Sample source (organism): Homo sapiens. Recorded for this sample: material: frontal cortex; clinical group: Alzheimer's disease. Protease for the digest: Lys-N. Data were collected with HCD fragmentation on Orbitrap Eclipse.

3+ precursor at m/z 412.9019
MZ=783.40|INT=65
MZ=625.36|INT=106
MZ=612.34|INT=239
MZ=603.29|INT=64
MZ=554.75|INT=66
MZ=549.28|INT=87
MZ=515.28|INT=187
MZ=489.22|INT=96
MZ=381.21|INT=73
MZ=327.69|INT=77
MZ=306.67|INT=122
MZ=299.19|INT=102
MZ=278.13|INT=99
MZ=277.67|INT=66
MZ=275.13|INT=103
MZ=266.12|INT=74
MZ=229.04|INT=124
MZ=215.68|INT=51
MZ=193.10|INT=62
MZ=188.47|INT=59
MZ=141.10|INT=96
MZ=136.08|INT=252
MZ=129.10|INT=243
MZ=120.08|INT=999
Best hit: KKEAPAPPKAEA
Confidence: 90%
Modified residues: none
Formula: C55H93N15O17
Theoretical neutral mass: 1235.6874 Da
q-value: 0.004
Protein: Large ribosomal subunit protein uL23 (RPL23A, P62750)
Precursor neutral mass: 1235.684 Da
Residues the ladder does not order: E3-P5, P8-A12
Fragment annotation: 129.10 b2++, 277.67 b5++, 306.67 y6++, 515.28 y5, 612.34 y6, 625.36 b6